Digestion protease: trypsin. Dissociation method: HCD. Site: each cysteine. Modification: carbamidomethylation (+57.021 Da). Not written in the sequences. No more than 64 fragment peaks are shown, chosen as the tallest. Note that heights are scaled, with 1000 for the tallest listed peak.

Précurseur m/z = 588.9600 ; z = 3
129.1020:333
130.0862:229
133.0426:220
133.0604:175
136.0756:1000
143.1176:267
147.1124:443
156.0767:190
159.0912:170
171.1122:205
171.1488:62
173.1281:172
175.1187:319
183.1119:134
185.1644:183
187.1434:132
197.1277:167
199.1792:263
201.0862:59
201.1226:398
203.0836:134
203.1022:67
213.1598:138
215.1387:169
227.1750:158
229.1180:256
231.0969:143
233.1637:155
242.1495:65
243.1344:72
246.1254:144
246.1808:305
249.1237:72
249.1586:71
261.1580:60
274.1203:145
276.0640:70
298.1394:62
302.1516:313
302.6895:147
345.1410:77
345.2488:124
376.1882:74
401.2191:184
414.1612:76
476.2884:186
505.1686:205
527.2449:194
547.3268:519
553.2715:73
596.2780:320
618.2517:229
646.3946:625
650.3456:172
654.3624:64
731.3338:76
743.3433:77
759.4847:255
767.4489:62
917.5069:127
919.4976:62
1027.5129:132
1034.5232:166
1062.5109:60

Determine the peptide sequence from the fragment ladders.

The neutral mass is 1763.858 Da for the 3+ precursor at m/z 588.9600.

Here is the y series, read from the C-terminus and starting from water plus a proton (19.018):
y1 147.1124: +128.0946 = K
y2 246.1808: +99.0684 = V
y3 345.2488: +99.0680 = V
y4 476.2884: +131.0396 = M
y5 547.3268: +71.0384 = A
y6 646.3946: +99.0678 = V
y7 759.4847: +113.0901 = L/I
y8 919.4976: +160.0129 = C(+57.02)
y9 1034.5232: +115.0256 = D
What remains between the final y ion and the whole peptide (MH+)? 730.34 = an unresolved gap

b series, read from the N-terminus, starting from a proton (1.007):
b2 231.0969: +230.0896 = a gap that fits E + T, or M + V (order open)
b3 345.1410: +114.0441 = N
b4 505.1686: +160.0276 = C(+57.02)
b5 618.2517: +113.0831 = L/I
b6 731.3338: +113.0821 = L/I

These steps get as far as {230.0896}NCLLDCLVAMVVK, leaving the gaps open. Any L could be I.

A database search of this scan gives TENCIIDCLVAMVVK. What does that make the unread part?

The gap of 230.0896 is TE, calculated 230.090.
Whole peptide: calculated 1763.862 Da, measured 1763.858.

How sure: very high, 99%
Peaks accounted for: 129.1020 y1-H2O; 130.0862 y1-NH3; 133.0426 imm C(cam); 147.1124 y1; 173.1281 y3(2+); 203.1022 a2; 231.0969 b2; 246.1808 y2; 302.1516 internal-VAM; 345.1410 b3; 345.2488 y3; 401.2191 internal-VAMV; 476.2884 y4; 505.1686 b4; 547.3268 y5; 618.2517 b5; 646.3946 y6; 731.3338 b6; 759.4847 y7; 919.4976 y8; 1034.5232 y9